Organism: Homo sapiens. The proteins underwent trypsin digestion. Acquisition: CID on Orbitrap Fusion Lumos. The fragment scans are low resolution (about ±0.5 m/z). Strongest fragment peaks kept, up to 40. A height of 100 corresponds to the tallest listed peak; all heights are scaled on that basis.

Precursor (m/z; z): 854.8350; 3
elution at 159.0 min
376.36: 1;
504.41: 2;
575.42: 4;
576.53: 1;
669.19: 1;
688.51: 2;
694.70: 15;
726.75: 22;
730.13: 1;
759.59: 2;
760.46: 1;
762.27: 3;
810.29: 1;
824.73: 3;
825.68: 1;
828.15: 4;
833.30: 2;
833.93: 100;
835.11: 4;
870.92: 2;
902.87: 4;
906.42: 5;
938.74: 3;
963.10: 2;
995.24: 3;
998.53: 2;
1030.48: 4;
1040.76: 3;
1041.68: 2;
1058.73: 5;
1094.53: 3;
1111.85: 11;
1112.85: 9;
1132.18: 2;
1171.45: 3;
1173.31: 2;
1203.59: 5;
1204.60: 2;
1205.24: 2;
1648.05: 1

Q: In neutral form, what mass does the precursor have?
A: M = (m/z − 1.00728) × 3 = 2561.483 Da.

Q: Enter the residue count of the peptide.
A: It contains 20 residues.

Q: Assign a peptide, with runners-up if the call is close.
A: (tmt)-AM(ox)PNTRPPIIDAPALALAQK(tmt)
How sure: 98%

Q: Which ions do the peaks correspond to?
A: 726.75 b11++, 1111.85 y9+, 1112.85 y9+ 13C, 1030.48 b18++, 575.42 y3+, 762.27 b12++, 1040.76 y8+, 688.51 y4+, 759.59 y5+, 504.41 y2+, 576.53 y3+ 13C, 376.36 y1+

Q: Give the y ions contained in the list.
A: y1, y2, y3, y4, y5, y8 and y9.

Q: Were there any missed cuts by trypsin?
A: Zero.

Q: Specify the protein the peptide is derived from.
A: Multifunctional protein CAD (CAD, P27708), residues 1502 to 1521.